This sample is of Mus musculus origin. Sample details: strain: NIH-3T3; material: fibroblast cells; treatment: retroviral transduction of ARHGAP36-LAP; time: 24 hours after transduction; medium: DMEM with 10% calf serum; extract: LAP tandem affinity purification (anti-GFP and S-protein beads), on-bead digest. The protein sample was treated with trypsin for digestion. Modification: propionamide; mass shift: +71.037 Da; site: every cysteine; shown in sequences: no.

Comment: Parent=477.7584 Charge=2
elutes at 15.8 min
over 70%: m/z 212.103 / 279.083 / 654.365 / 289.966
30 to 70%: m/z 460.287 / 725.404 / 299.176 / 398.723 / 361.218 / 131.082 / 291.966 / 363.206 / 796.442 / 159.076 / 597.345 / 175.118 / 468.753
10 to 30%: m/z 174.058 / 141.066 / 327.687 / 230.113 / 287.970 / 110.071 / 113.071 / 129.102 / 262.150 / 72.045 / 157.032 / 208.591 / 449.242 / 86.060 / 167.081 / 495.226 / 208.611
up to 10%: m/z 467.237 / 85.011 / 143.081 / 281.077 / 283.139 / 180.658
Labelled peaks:
y1 +R: 175.118
y2 +S: 262.150
y3 +V: 361.218
y4 +V: 460.287
y5 +H: 597.345
y5++: 299.176
y6 +G: 654.365
y6++: 327.687
y7 +A: 725.404
y7++: 363.206
y8 +A: 796.442
y8++: 398.723
y9++ +T: 449.242
b2 +GT: 159.076
b3 +A: 230.113
b6 +AGH: 495.226
b2-H2O: 141.066
b3-H2O: 212.103
b4-H2O: 283.139
a2: 131.082
a6: 467.237
parent-H2O++: 468.753
internal-AA: 143.081
immonium H: 110.071
Rank 1: GTAAGHVVSR, 99%
PTMs: none
Formula: C39H67N15O13
Theoretical neutral mass: 953.5043 Da
Mass error: -2.1 ppm
Share of listed intensity explained: 69%
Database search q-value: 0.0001
From protein: Protocadherin gamma-C3 (Pcdhgc3, Q91XX1)
Precursor neutral mass: 953.502 Da